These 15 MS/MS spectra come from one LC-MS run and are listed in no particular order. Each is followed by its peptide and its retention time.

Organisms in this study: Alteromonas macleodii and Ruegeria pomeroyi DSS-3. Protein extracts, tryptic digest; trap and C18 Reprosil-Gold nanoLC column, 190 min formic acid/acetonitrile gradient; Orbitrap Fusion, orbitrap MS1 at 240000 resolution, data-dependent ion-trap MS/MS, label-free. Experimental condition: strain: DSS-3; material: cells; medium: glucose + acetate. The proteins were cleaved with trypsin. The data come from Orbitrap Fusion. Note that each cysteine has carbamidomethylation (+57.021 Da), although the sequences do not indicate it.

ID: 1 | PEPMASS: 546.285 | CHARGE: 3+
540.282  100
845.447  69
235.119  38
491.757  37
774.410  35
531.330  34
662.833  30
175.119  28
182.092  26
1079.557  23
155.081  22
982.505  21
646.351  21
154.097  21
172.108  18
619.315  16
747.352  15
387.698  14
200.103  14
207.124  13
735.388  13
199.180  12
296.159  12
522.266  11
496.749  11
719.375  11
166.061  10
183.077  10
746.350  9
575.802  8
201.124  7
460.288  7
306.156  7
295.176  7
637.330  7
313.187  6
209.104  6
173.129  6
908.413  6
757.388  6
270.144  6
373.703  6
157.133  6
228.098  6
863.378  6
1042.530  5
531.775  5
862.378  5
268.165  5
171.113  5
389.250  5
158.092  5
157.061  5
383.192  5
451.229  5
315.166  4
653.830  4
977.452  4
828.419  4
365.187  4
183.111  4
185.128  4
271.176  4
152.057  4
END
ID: QALSSAPHAQDAATLR
Estimated confidence: very strong
Matched peaks: 175.119 -> y1, 389.250 -> y3, 460.288 -> y4, 531.330 -> y5, 646.351 -> y6, 774.410 -> y7, 845.447 -> y8, 982.505 -> y9, 491.757 -> y9^2+, 1079.557 -> y10, 540.282 -> y10^2+, 575.802 -> y11^2+, 619.315 -> y12^2+, 662.833 -> y13^2+, 719.375 -> y14^2+, 200.103 -> b2, 313.187 -> b3, 158.092 -> y1-NH3, 271.176 -> y2-NH3, 315.166 -> y6-NH3^2+, 757.388 -> y7-NH3, 828.419 -> y8-NH3, 531.775 -> y10-NH3^2+, 653.830 -> y13-H2O^2+, 182.092 -> b2-H2O, 183.077 -> b2-NH3, 295.176 -> b3-H2O, 296.159 -> b3-NH3, 383.192 -> b4-NH3, 637.330 -> b7-H2O, 387.698 -> b8-H2O^2+, 172.108 -> a2, 157.133 -> internal AL-CO, 173.129 -> internal LS-CO, 183.111 -> internal LS-H2O, 185.128 -> internal AL, 201.124 -> internal LS, 207.124 -> internal PH-CO, 209.104 -> internal HA, 235.119 -> internal PH, 306.156 -> internal APH
Retention time: 49.7 min

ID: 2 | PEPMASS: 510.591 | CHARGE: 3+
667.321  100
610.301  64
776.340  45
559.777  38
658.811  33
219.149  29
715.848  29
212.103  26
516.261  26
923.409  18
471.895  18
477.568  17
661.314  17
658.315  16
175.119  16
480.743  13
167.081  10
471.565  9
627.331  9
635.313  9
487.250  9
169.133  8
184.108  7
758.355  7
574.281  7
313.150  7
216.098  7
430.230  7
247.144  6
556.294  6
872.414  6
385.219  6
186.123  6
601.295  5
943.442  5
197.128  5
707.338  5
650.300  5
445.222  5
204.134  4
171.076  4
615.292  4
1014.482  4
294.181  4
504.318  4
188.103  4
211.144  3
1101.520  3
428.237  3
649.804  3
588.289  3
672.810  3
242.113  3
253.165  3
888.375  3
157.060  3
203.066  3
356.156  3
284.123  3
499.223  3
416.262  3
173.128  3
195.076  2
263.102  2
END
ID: VPNTSAANMAQNRR
Estimated confidence: very strong
Matched peaks: 175.119 -> y1, 445.222 -> y7^2+, 480.743 -> y8^2+, 516.261 -> y9^2+, 559.777 -> y10^2+, 610.301 -> y11^2+, 667.321 -> y12^2+, 715.848 -> y13^2+, 477.568 -> y13^3+, 197.128 -> b2, 428.237 -> y3-NH3, 556.294 -> y4-NH3, 627.331 -> y5-NH3, 872.414 -> y7-NH3, 1014.482 -> y9-NH3, 1101.520 -> y10-NH3, 601.295 -> y11-H2O^2+, 658.315 -> y12-H2O^2+, 658.811 -> y12-NH3^2+, 707.338 -> y13-NH3^2+, 169.133 -> a2, 184.108 -> internal PN-CO, 188.103 -> internal NT-CO, 212.103 -> internal PN, 216.098 -> internal NT, 313.150 -> internal PNT
Retention time: 38.8 min

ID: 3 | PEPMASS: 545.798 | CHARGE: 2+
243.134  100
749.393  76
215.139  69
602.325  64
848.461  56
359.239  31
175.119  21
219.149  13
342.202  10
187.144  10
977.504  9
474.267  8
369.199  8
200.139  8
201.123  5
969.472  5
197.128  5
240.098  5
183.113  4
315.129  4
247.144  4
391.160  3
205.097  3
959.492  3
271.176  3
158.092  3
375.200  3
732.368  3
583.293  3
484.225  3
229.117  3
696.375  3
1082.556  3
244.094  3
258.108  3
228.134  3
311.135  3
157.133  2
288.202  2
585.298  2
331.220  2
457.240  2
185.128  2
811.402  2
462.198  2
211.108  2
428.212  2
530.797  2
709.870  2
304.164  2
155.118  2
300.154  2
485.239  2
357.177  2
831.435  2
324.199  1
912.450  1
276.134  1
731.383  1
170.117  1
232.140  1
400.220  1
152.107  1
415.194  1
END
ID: LEVFGADALR
Estimated confidence: very strong
Matched peaks: 175.119 -> y1, 288.202 -> y2, 359.239 -> y3, 474.267 -> y4, 602.325 -> y6, 749.393 -> y7, 375.200 -> y7^2+, 848.461 -> y8, 977.504 -> y9, 243.134 -> b2, 342.202 -> b3, 158.092 -> y1-NH3, 271.176 -> y2-NH3, 457.240 -> y4-NH3, 585.298 -> y6-NH3, 731.383 -> y7-H2O, 831.435 -> y8-NH3, 959.492 -> y9-H2O, 215.139 -> a2, 157.133 -> internal AL-CO, 185.128 -> internal AL, 201.123 -> internal EV-CO, 205.097 -> internal FG, 211.108 -> internal EV-H2O, 219.149 -> internal VF-CO, 229.117 -> internal EV, 244.094 -> internal GAD, 247.144 -> internal VF, 258.108 -> internal ADA, 276.134 -> internal FGA, 300.154 -> internal DAL, 304.164 -> internal VFG, 315.129 -> internal GADA, 391.160 -> internal FGAD
Looks chimeric with: NLEQALGTDLVDHGR [z=3] - 228.134 -> b2, 232.140 -> y2, 357.177 -> b3, 369.199 -> y3, 484.225 -> y4, 583.293 -> y5, 696.375 -> y6, 811.402 -> y7, 912.450 -> y8, 969.472 -> y9, 1082.556 -> y10
Retention time: 89.8 min

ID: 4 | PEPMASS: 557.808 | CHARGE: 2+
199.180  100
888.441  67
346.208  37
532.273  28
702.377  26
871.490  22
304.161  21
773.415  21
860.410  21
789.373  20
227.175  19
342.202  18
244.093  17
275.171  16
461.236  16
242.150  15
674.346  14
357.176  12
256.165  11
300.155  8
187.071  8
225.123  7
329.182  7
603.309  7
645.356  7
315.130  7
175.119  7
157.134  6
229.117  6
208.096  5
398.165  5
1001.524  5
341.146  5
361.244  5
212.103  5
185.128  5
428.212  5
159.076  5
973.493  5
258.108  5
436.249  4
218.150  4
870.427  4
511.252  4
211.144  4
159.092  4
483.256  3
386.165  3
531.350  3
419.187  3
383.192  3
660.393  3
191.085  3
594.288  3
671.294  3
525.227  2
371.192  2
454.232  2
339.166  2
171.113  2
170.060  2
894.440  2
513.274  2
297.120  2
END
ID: LIDAGIADAGAK
Estimated confidence: very strong
Matched peaks: 218.150 -> y2, 275.171 -> y3, 346.208 -> y4, 461.236 -> y5, 532.273 -> y6, 645.356 -> y7, 702.377 -> y8, 773.415 -> y9, 888.441 -> y10, 1001.524 -> y11, 227.175 -> b2, 342.202 -> b3, 329.182 -> y4-NH3, 870.427 -> y10-H2O, 199.180 -> a2, 157.134 -> internal IA-CO, 159.076 -> internal DA-CO, 171.113 -> internal GI, 185.128 -> internal IA, 187.071 -> internal DA, 229.117 -> internal ID, 242.150 -> internal AGI, 244.093 -> internal DAG, 258.108 -> internal ADA, 300.155 -> internal IDA, 315.130 -> internal ADAG, 357.176 -> internal IDAG, 371.192 -> internal IADA
Retention time: 61.2 min

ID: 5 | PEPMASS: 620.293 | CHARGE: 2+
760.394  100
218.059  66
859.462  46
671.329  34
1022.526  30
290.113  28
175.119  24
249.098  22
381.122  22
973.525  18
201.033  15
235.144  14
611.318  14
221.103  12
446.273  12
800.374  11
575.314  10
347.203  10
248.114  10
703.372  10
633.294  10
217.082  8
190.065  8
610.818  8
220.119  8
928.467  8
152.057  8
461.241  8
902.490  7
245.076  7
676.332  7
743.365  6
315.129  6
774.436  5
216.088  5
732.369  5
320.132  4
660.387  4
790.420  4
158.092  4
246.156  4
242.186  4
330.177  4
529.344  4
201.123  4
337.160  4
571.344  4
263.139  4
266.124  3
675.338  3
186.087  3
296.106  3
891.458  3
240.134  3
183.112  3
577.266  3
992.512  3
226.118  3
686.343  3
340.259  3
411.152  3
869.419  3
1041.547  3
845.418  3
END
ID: GCYVGQEVTAR
Estimated confidence: very strong
Matched peaks: 175.119 -> y1, 246.156 -> y2, 347.203 -> y3, 446.273 -> y4, 575.314 -> y5, 703.372 -> y6, 760.394 -> y7, 859.462 -> y8, 1022.526 -> y9, 218.059 -> b2, 381.122 -> b3, 158.092 -> y1-NH3, 330.177 -> y3-NH3, 686.343 -> y6-NH3, 743.365 -> y7-NH3, 190.065 -> a2, 183.112 -> internal VT-H2O, 186.087 -> internal GQ, 201.123 -> internal VT, 235.144 -> internal YV-CO, 263.139 -> internal YV, 315.129 -> internal GQE
Looks chimeric with: QHAQNMGAILR [z=2] - 266.124 -> b2, 337.160 -> b3, 529.344 -> y5, 660.387 -> y6, 902.490 -> y8, 973.525 -> y9
Retention time: 49.7 min

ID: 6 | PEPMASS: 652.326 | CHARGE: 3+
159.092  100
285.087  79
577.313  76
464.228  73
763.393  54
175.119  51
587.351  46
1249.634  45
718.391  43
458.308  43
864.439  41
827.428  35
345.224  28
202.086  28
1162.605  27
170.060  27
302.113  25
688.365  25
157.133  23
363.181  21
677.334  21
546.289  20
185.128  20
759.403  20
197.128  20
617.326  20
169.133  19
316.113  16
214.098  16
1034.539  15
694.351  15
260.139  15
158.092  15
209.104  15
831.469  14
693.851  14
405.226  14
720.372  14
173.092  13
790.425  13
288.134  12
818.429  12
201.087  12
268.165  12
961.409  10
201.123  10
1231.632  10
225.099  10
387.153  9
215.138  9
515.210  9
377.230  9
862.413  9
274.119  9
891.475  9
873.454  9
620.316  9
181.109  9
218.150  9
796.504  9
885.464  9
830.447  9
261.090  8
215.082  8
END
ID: WDPVAHSGAGLTWLTGMR
Estimated confidence: very strong
Matched peaks: 175.119 -> y1, 363.181 -> y3, 464.228 -> y4, 577.313 -> y5, 763.393 -> y6, 864.439 -> y7, 1034.539 -> y9, 1162.605 -> y11, 1249.634 -> y12, 693.851 -> y13^2+, 827.428 -> y16^2+, 302.113 -> b2, 158.092 -> y1-NH3, 1231.632 -> y12-H2O, 818.429 -> y16-H2O^2+, 274.119 -> a2, 169.133 -> internal PV-CO, 181.109 -> internal AH-CO, 197.128 -> internal PV, 209.104 -> internal AH, 215.138 -> internal LT, 225.099 -> internal HS, 260.139 -> internal TW-CO, 268.165 -> internal PVA, 288.134 -> internal TW, 405.226 -> internal PVAH, 159.092 -> imm. W, 694.351 -> y13^2+ M+1
Looks chimeric with: ALGDVTVLAAGASAAAAGEAAAK [z=3] - 185.128 -> b2, 218.150 -> y2, 546.289 -> y6, 617.326 -> y7, 688.365 -> y8, 759.403 -> y9
Retention time: 115.9 min

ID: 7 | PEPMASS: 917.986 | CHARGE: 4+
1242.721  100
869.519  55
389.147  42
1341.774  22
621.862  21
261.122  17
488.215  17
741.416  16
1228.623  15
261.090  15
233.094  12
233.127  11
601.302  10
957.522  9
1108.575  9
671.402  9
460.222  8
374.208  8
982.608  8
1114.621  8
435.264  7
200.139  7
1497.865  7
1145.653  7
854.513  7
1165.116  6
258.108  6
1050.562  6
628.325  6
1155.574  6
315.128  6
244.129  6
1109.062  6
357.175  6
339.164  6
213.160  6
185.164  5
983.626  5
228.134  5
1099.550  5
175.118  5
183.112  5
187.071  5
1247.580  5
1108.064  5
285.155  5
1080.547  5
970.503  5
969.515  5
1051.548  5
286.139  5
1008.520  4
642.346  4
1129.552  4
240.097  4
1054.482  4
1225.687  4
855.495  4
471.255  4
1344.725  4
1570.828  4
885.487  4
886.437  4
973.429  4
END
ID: MEQVLGDIDKVILDGEGSGSQGVVPYLPLNELRK
Estimated confidence: strong
Alternatives: MEQVLGDIDKVILDSDGAGSQGVVPYLPLNELRK [very weak]
Matched peaks (best match): 869.519 -> y7, 435.264 -> y7^2+, 982.608 -> y8, 1145.653 -> y9, 1242.721 -> y10, 621.862 -> y10^2+, 1341.774 -> y11, 671.402 -> y11^2+, 1497.865 -> y13, 885.487 -> y16^2+, 957.522 -> y18^2+, 1050.562 -> y20^2+, 1108.064 -> y21^2+, 261.090 -> b2, 389.147 -> b3, 488.215 -> b4, 601.302 -> b5, 886.437 -> b8, 1129.552 -> b10, 1228.623 -> b11, 200.139 -> y3-NH3^2+, 642.346 -> y5-NH3, 1225.687 -> y10-NH3, 1099.550 -> y21-NH3^2+, 1155.574 -> b23-H2O^2+, 233.094 -> a2, 460.222 -> a4, 185.164 -> internal VL-CO, 187.071 -> internal GE, 213.160 -> internal VL, 228.134 -> internal QV, 233.127 -> internal PY-CO, 240.097 -> internal EQ-H2O, 244.129 -> internal DK, 258.108 -> internal EQ, 261.122 -> internal PY, 285.155 -> internal QGV, 286.139 -> internal LGD, 339.164 -> internal EQV-H2O, 357.175 -> internal EQV, 374.208 -> internal PYL, 1108.575 -> y21^2+ M+1
Retention time: 143.8 min

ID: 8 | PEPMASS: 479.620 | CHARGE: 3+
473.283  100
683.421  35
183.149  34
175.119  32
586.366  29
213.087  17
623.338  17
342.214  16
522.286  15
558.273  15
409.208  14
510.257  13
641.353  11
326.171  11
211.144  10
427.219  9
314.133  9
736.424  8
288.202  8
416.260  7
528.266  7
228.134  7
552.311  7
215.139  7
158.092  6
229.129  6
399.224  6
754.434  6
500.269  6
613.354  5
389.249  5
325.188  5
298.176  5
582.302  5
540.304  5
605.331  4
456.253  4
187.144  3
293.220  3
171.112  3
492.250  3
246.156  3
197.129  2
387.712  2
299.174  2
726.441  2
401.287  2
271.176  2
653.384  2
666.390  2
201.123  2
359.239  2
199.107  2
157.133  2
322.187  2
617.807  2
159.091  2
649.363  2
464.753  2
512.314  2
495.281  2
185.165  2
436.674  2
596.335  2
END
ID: TPDITLLPIGGLAR
Estimated confidence: very strong
Matched peaks: 175.119 -> y1, 246.156 -> y2, 359.239 -> y3, 416.260 -> y4, 473.283 -> y5, 586.366 -> y6, 683.421 -> y7, 342.214 -> y7^2+, 199.107 -> b2, 314.133 -> b3, 427.219 -> b4, 528.266 -> b5, 641.353 -> b6, 754.434 -> b7, 158.092 -> y1-NH3, 229.129 -> y2-NH3, 456.253 -> y5-NH3, 666.390 -> y7-NH3, 409.208 -> b4-H2O, 510.257 -> b5-H2O, 623.338 -> b6-H2O, 736.424 -> b7-H2O, 171.112 -> a2, 399.224 -> a4, 500.269 -> a5, 613.354 -> a6, 726.441 -> a7, 183.149 -> internal LP-CO, 187.144 -> internal IT-CO, 197.129 -> internal IT-H2O, 211.144 -> internal LP, 213.087 -> internal PD, 215.139 -> internal IT, 228.134 -> internal IGG, 299.174 -> internal GGLA, 325.188 -> internal PIGG, 326.171 -> internal PDI, 540.304 -> internal PDITL, 653.384 -> internal PDITLL
Retention time: 115.6 min

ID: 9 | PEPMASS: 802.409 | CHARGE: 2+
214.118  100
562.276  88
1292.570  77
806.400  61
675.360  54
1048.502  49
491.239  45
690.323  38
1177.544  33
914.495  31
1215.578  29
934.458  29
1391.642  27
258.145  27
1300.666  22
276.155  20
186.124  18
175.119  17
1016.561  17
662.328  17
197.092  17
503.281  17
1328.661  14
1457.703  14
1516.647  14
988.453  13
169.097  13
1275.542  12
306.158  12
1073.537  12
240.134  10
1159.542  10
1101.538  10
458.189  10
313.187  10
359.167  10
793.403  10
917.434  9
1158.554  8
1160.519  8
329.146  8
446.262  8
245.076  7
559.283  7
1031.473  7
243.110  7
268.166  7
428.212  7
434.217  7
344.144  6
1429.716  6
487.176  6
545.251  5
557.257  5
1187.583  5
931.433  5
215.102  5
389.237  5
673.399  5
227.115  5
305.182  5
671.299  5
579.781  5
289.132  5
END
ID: SRDLSMPGSGLGGIEK
Estimated confidence: very strong
Matched peaks: 276.155 -> y2, 389.237 -> y3, 446.262 -> y4, 503.281 -> y5, 914.495 -> y10, 359.167 -> b3, 559.283 -> b5, 690.323 -> b6, 931.433 -> b9, 988.453 -> b10, 1101.538 -> b11, 1158.554 -> b12, 579.781 -> b12^2+, 1215.578 -> b13, 1328.661 -> b14, 1457.703 -> b15, 258.145 -> y2-H2O, 227.115 -> b2-NH3, 662.328 -> a6, 1073.537 -> a11, 1187.583 -> a13, 1300.666 -> a14, 1429.716 -> a15, 793.403 -> p-H2O^2+
Looks chimeric with: VNVDENQMIAGQMR [z=2] - 175.119 -> y1, 214.118 -> b2, 306.158 -> y2, 313.187 -> b3, 428.212 -> b4, 434.217 -> y3, 491.239 -> y4, 557.257 -> b5, 562.276 -> y5, 671.299 -> b6, 675.360 -> y6, 806.400 -> y7, 934.458 -> y8, 1048.502 -> y9, 1177.544 -> y10, 1292.570 -> y11, 1391.642 -> y12
Retention time: 71.5 min

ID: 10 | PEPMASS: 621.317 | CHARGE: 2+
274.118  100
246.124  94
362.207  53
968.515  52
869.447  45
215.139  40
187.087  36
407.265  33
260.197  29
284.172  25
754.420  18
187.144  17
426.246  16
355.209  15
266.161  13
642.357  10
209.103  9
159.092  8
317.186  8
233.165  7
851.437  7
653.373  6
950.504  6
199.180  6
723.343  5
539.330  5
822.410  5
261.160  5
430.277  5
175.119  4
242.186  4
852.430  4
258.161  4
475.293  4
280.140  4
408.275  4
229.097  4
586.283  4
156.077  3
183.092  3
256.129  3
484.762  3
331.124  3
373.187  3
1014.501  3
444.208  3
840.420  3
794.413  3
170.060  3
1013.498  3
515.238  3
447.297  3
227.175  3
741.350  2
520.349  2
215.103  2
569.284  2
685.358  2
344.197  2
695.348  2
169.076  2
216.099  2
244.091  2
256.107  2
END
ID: SWVDTNIAAHK
Estimated confidence: very strong
Matched peaks: 284.172 -> y2, 355.209 -> y3, 426.246 -> y4, 539.330 -> y5, 653.373 -> y6, 754.420 -> y7, 869.447 -> y8, 968.515 -> y9, 484.762 -> y9^2+, 274.118 -> b2, 373.187 -> b3, 266.161 -> y2-H2O, 851.437 -> y8-H2O, 950.504 -> y9-H2O, 569.284 -> y10-NH3^2+, 256.107 -> b2-H2O, 246.124 -> a2, 209.103 -> internal AH, 215.103 -> internal VD, 216.099 -> internal TN, 280.140 -> internal AAH, 331.124 -> internal DTN, 444.208 -> internal DTNI, 159.092 -> imm. W
Retention time: 62.1 min

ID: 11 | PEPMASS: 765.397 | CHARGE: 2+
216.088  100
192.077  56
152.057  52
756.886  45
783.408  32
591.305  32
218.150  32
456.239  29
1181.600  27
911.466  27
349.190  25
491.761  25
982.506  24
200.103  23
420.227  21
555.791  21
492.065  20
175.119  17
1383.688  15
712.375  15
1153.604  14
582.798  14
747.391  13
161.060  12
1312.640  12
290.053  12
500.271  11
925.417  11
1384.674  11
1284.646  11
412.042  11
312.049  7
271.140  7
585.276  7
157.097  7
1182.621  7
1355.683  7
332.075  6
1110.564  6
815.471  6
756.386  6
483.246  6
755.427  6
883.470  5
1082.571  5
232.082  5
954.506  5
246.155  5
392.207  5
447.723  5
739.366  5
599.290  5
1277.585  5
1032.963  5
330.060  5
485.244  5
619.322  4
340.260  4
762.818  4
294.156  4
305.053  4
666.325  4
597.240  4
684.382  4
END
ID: QRAENLAQAQAMAK
Estimated confidence: very strong
Matched peaks: 218.150 -> y2, 349.190 -> y3, 420.227 -> y4, 619.322 -> y6, 485.244 -> b4, 599.290 -> b5, 712.375 -> b6, 783.408 -> b7, 392.207 -> b7^2+, 911.466 -> b8, 456.239 -> b8^2+, 982.506 -> b9, 491.761 -> b9^2+, 1110.564 -> b10, 555.791 -> b10^2+, 1181.600 -> b11, 591.305 -> b11^2+, 1312.640 -> b12, 1383.688 -> b13, 447.723 -> b8-NH3^2+, 483.246 -> b9-NH3^2+, 582.798 -> b11-NH3^2+, 684.382 -> a6, 883.470 -> a8, 954.506 -> a9, 1082.571 -> a10, 1153.604 -> a11, 1284.646 -> a12, 1355.683 -> a13, 756.386 -> p-H2O^2+, 756.886 -> p-NH3^2+, 200.103 -> internal AQ, 271.140 -> internal AQA
Retention time: 47.7 min

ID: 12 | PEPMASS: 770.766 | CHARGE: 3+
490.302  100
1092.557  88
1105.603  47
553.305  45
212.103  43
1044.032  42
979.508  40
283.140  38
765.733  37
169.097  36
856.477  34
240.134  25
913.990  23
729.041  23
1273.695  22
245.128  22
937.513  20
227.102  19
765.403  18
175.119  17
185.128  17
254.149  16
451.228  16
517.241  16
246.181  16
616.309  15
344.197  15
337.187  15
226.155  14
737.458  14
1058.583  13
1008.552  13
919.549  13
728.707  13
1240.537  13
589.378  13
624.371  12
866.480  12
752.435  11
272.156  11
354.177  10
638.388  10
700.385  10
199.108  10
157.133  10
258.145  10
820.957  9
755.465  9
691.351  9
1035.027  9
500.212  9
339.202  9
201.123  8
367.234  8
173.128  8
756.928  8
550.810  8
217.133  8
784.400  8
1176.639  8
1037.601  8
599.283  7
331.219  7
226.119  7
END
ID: LASLGVTLPNAPAPAANYVPFVK
Estimated confidence: very strong
Matched peaks: 246.181 -> y2, 490.302 -> y4, 752.435 -> y6, 866.480 -> y7, 937.513 -> y8, 1008.552 -> y9, 1105.603 -> y10, 553.305 -> y10^2+, 1176.639 -> y11, 1273.695 -> y12, 185.128 -> b2, 755.465 -> b8, 1037.601 -> b11, 254.149 -> b3-H2O, 367.234 -> b4-H2O, 624.371 -> b7-H2O, 737.458 -> b8-H2O, 157.133 -> a2, 240.134 -> internal APA, 258.145 -> internal SLG, 283.140 -> internal PNA, 337.187 -> internal APAP, 344.197 -> internal VPF, 354.177 -> internal NAPA, 451.228 -> internal PNAPA, 517.241 -> internal PAANY, 616.309 -> internal PAANYV
Retention time: 119.3 min

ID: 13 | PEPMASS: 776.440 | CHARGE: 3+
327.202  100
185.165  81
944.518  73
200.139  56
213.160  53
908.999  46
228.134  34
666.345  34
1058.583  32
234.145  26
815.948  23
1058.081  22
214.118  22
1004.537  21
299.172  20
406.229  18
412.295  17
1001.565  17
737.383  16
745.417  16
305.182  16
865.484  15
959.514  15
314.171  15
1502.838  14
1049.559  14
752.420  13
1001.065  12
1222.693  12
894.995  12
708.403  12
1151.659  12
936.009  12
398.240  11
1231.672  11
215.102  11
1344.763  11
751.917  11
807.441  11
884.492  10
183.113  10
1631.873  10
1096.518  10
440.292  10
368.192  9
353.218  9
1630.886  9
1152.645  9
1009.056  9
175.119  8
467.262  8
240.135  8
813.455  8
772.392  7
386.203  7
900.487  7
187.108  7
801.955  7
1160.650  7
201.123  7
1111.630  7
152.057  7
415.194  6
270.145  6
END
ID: IVNIASVQSALARPGIAPYTASK
Estimated confidence: very strong
Matched peaks: 234.145 -> y2, 305.182 -> y3, 406.229 -> y4, 666.345 -> y6, 737.383 -> y7, 1004.537 -> y10, 1160.650 -> y11, 1231.672 -> y12, 1344.763 -> y13, 708.403 -> y14^2+, 1502.838 -> y15, 751.917 -> y15^2+, 1630.886 -> y16, 815.948 -> y16^2+, 865.484 -> y17^2+, 908.999 -> y18^2+, 944.518 -> y19^2+, 1001.065 -> y20^2+, 1058.081 -> y21^2+, 213.160 -> b2, 327.202 -> b3, 807.441 -> y16-NH3^2+, 900.487 -> y18-NH3^2+, 936.009 -> y19-NH3^2+, 1049.559 -> y21-NH3^2+, 185.165 -> a2, 187.108 -> internal SV, 200.139 -> internal NI-CO, 214.118 -> internal VN, 228.134 -> internal NI, 299.172 -> internal NIA, 386.203 -> internal NIAS, 398.240 -> internal VNIA, 752.420 -> y15^2+ M+1, 1001.565 -> y20^2+ M+1, 1058.583 -> y21^2+ M+1
Retention time: 102.9 min

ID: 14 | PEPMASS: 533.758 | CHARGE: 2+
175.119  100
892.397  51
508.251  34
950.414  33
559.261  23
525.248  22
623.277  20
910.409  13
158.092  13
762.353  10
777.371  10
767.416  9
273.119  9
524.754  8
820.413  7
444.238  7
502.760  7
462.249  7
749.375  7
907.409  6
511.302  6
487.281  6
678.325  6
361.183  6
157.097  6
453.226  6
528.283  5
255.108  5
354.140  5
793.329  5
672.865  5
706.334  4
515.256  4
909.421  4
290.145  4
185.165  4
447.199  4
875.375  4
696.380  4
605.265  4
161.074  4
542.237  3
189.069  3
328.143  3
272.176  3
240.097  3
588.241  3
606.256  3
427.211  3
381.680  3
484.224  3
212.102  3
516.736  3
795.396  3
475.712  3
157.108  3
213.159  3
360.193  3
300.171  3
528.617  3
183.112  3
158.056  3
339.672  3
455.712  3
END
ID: VGMRDFADR
Estimated confidence: very strong
Matched peaks: 175.119 -> y1, 290.145 -> y2, 361.183 -> y3, 508.251 -> y4, 623.277 -> y5, 455.712 -> y7^2+, 484.224 -> y8^2+, 157.097 -> b2, 444.238 -> b4, 559.261 -> b5, 706.334 -> b6, 777.371 -> b7, 892.397 -> b8, 157.108 -> y1-H2O, 158.092 -> y1-NH3, 273.119 -> y2-NH3, 605.265 -> y5-H2O, 606.256 -> y5-NH3, 762.353 -> y6-NH3, 381.680 -> y6-NH3^2+, 447.199 -> y7-NH3^2+, 950.414 -> y8-NH3, 475.712 -> y8-NH3^2+, 427.211 -> b4-NH3, 542.237 -> b5-NH3, 875.375 -> b8-NH3, 749.375 -> a7, 524.754 -> p-H2O^2+, 525.248 -> p-NH3^2+, 161.074 -> internal GM-CO, 189.069 -> internal GM
Retention time: 53.0 min

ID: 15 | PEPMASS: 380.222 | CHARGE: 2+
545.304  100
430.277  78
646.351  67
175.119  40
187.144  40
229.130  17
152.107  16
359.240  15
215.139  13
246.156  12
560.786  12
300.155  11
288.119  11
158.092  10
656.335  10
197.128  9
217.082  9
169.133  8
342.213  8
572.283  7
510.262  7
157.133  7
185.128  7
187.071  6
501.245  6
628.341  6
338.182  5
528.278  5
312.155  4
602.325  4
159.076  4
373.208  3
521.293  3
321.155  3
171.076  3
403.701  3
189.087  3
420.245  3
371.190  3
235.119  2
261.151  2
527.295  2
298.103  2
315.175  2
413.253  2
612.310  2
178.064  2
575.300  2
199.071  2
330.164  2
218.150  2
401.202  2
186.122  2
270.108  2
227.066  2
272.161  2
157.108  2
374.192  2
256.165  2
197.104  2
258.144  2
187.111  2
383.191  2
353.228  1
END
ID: LTDALAR
Estimated confidence: strong
Matched peaks: 175.119 -> y1, 246.156 -> y2, 359.240 -> y3, 430.277 -> y4, 545.304 -> y5, 646.351 -> y6, 215.139 -> b2, 330.164 -> b3, 401.202 -> b4, 157.108 -> y1-H2O, 158.092 -> y1-NH3, 229.130 -> y2-NH3, 342.213 -> y3-NH3, 413.253 -> y4-NH3, 527.295 -> y5-H2O, 528.278 -> y5-NH3, 628.341 -> y6-H2O, 197.128 -> b2-H2O, 312.155 -> b3-H2O, 383.191 -> b4-H2O, 187.144 -> a2, 373.208 -> a4, 157.133 -> internal AL-CO, 159.076 -> internal DA-CO, 185.128 -> internal AL, 187.071 -> internal DA, 189.087 -> internal TD-CO, 199.071 -> internal TD-H2O, 217.082 -> internal TD, 256.165 -> internal ALA, 270.108 -> internal TDA-H2O, 288.119 -> internal TDA, 300.155 -> internal DAL, 371.190 -> internal DALA
Retention time: 41.7 min